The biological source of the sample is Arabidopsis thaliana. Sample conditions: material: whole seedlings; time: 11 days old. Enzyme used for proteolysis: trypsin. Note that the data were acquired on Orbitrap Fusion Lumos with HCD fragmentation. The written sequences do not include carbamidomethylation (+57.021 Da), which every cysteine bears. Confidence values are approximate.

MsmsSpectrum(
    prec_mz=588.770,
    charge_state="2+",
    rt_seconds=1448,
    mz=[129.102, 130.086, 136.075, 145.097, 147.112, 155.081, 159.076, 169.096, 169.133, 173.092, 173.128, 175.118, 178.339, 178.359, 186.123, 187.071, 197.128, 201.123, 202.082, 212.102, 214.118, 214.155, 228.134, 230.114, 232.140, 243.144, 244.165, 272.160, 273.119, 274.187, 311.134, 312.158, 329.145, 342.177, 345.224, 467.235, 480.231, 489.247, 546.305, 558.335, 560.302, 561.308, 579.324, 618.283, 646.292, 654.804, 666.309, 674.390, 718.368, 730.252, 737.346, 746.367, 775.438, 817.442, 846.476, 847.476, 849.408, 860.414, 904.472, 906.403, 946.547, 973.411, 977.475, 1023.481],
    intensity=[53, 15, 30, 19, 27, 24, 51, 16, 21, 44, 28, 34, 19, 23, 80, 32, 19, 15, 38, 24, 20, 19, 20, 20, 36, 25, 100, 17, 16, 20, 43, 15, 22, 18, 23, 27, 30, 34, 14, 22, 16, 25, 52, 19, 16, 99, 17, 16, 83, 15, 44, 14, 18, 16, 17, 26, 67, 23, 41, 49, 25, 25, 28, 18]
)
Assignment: GGGVDELCDVR, probable
Modifications: only the fixed ones; Explained intensity: 5%; Bond coverage: 3 of 10; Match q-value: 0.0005; Organism: Arabidopsis thaliana; Order taken from the database: G1-V4, D5-D9
Identified fragments:
* 175.118 = y1
* 274.187 = y2
* 906.403 = y7
Another precursor seems to contribute: EAQMCNVLGR, charge 2, m/z 589.27; its peaks: y2 232.140, b3 329.145, y3 345.224, y5 558.335, y6 718.368, y7 849.408